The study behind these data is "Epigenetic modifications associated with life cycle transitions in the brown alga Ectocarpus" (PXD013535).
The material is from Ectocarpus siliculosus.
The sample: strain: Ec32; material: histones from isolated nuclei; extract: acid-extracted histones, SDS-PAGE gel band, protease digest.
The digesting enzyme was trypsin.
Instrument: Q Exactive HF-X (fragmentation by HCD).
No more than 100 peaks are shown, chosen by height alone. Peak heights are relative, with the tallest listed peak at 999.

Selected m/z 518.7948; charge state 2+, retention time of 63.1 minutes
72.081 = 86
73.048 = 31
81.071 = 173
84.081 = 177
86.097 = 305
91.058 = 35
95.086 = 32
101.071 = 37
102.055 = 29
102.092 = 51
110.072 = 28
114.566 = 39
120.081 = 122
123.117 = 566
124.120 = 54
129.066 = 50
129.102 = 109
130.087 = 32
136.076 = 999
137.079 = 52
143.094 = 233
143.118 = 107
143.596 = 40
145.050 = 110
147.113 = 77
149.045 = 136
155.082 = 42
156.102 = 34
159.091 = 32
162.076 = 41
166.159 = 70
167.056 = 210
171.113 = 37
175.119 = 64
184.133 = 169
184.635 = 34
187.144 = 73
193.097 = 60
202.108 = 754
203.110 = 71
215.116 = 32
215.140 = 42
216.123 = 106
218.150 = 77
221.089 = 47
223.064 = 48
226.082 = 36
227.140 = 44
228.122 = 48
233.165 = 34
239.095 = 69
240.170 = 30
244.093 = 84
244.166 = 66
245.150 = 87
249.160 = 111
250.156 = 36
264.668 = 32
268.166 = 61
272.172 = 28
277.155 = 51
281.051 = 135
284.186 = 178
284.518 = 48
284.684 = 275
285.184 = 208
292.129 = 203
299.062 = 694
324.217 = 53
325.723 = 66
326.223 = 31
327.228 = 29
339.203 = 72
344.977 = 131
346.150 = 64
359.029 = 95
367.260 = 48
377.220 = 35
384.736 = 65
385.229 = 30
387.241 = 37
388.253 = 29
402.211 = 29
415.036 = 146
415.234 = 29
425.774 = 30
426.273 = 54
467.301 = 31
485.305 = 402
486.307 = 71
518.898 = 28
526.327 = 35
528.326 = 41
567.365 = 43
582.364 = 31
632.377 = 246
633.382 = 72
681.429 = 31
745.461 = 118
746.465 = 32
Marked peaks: y1 (147.11), y2 (218.15), y4 (388.25), y5 (485.31), y6 (632.38), y7 (745.46), b2 (129.07), b3 (292.13), y1-H2O (129.10), y1-NH3 (130.09), a2 (101.07), internal-PGI (268.17), internal-PGIA (339.20), internal-LFPG (415.23), imm K-NH3 (84.08), imm L/I (86.10), imm F (120.08), imm Y (136.08), imm Y isotope (137.08), y5 isotope (486.31), y6 isotope (633.38), y7 isotope (746.47)
Hits:
  AGYLFPGIAK, almost certain
PTMs: none
Molecular formula: C51H77N11O12
Theoretical neutral mass: 1035.5753 Da
Intensity explained: 32%
Bonds covered: 7 of 9
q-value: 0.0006
Protein: LL-diaminopimelate aminotransferase diaminopimelate aminotransferase (DAPAT, D7FJC6)
Position in protein: 76-85
Organism: Ectocarpus siliculosus
Residues the ladder does not order: A1-G2, G7-I8